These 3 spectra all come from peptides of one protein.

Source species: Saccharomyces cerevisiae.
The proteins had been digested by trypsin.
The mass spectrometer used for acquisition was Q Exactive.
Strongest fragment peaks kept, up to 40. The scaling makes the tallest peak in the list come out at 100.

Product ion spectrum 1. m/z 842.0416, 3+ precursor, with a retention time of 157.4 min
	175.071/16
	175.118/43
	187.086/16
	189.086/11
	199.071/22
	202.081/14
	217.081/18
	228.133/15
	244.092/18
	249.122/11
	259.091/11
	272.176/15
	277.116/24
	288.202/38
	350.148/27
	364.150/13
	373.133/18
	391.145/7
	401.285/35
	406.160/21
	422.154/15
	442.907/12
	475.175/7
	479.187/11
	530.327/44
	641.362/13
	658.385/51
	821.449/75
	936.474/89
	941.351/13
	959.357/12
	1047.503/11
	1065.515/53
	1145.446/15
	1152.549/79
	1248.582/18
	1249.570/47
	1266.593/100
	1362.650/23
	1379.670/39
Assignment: SSSEFEEYWLNSEDYQELLR [99%]
Annotated peaks:
175.07  b2
175.12  y1
189.09  internal SE-CO
199.07  internal SE-H2O
202.08  internal NS
217.08  internal SE
228.13  internal LN
244.09  b3-H2O
249.12  internal EF-CO
259.09  internal EE
277.12  internal EF
288.20  y2
350.15  internal YW
364.15  internal SEF
373.13  b4-H2O
391.15  b4
401.29  y3
406.16  internal EFE
422.15  internal EEY
479.19  internal EYW
530.33  y4
641.36  y5-NH3
658.39  y5
821.45  y6
936.47  y7
941.35  b8-H2O
959.36  b8
1047.50  y8-H2O
1065.52  y8
1145.45  b9
1152.55  y9
1248.58  y10-H2O
1249.57  y10-NH3
1266.59  y10
1362.65  y11-NH3
1379.67  y11

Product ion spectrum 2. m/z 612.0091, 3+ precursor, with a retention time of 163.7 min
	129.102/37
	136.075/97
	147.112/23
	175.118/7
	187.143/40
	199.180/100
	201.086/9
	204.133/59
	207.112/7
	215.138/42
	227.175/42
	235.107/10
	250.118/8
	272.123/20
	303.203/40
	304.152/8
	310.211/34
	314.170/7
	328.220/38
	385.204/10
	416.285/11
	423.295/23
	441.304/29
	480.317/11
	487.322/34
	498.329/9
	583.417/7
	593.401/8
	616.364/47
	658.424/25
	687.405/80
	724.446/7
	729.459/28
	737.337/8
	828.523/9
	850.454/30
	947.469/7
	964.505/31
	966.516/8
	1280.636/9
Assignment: IITLLGMQNYAEALVGK [99%]
Annotated peaks:
129.10  y1-H2O
136.08  immonium Y
147.11  y1
187.14  internal IT-CO
199.18  a2
201.09  internal AE
204.13  y2
207.11  internal YA-CO
215.14  internal IT
227.18  b2
235.11  internal YA
272.12  internal AEA
303.20  y3
310.21  b3-H2O
314.17  internal EAL
328.22  b3
385.20  internal AEAL
416.29  y4
423.30  b4-H2O
441.30  b4
487.32  y5
593.40  b6-H2O
616.36  y6
687.41  y7
724.45  b7-H2O
850.45  y8
947.47  y9-NH3
964.51  y9
1280.64  y12

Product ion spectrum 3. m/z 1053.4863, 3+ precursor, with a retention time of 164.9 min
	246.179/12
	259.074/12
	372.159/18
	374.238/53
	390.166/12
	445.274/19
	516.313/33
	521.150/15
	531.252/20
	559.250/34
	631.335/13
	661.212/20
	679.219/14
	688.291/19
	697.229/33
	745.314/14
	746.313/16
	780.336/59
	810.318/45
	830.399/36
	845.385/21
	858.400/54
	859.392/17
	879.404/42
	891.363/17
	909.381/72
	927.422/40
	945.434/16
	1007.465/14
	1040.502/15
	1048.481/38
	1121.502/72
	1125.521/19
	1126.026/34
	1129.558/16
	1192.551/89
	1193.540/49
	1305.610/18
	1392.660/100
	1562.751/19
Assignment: EM(+15.99)LC(+45.99)SALVPSGPGYEGISIANQVC(+45.99)DAAGAVK [99%]
Annotated peaks:
246.18  y2
259.07  b2-H2O
372.16  b3-H2O
374.24  y4
390.17  b3
445.27  y5
516.31  y6
521.15  b4-H2O
559.25  internal PSGPGY
631.34  y7
679.22  b6-H2O
697.23  b6
746.31  b7-CH4SO
780.34  y8
810.32  b7
845.39  b8-CH4SO
879.40  y9
891.36  b8-H2O
909.38  b8
1007.47  y10
1121.50  y11
1125.52  y23²⁺
1126.03  y23²⁺ isotope
1192.55  y12
1305.61  y13
1392.66  y14
1562.75  y16

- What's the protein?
  ATP-dependent permease PDR12 (PDR12, Q02785).